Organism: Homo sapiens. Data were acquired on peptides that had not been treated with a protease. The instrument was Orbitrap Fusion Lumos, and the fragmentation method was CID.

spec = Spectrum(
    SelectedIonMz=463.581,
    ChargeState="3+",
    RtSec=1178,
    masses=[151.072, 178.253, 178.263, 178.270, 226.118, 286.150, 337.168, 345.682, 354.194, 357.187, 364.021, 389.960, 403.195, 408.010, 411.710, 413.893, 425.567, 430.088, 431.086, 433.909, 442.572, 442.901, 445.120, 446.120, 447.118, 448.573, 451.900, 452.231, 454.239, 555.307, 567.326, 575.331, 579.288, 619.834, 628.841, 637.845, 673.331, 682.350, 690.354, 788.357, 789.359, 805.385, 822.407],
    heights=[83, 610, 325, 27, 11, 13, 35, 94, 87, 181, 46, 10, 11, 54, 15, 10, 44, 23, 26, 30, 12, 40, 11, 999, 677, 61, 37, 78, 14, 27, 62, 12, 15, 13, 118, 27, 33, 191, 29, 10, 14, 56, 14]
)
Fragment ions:
ion	m/z
b2	286.150
y6-NH3++	345.682
y6++	354.194
b3	357.187
y7-NH3++	403.195
y7++	411.710
b4	454.239
b10++	555.307
b5	567.326
y5	579.288
b11-H2O++	619.834
b11++	628.841
b6	682.350
y6-NH3	690.354
y7-NH3	805.385
y7	822.407
Ranking:
1. REAPIDKKGNFN [0.99]
PTMs: none | Calculated mass: 1387.7208 Da | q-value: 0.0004 | Observed mass: 1387.721 Da | Order not shown by the fragments: R1-E2, K8-N10